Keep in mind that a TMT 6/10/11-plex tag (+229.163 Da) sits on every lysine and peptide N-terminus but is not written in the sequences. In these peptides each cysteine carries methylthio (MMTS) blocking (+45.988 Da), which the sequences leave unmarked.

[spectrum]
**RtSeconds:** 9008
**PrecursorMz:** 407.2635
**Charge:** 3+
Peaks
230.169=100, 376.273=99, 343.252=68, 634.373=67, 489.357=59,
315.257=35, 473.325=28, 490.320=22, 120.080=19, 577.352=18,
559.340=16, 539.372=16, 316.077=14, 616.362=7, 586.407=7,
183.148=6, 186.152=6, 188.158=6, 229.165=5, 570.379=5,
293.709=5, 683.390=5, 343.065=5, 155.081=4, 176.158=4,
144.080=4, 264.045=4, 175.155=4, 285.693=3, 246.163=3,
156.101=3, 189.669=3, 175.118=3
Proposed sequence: IFSGPLK
ID confidence: 0.99
Modifications: only the fixed ones; Theoretical neutral mass: 1218.7742 Da; Cleavages seen: 6 of 6; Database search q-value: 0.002; Precursor neutral mass: 1218.769 Da
Fragment ions: 376.273 [y1], 489.357 [y2], 586.407 [y3], 293.709 [y3++], 343.252 [b1], 490.320 [b2], 577.352 [b3], 634.373 [b4], 559.340 [b3-H2O], 616.362 [b4-H2O], 315.257 [a1], 155.081 [int. GP], 120.080 [immonium F], 230.169 [tag ion]

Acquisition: Organisms in this study: Mus musculus and Rattus norvegicus. Cleavage enzyme: trypsin. Recorded on Q Exactive HF.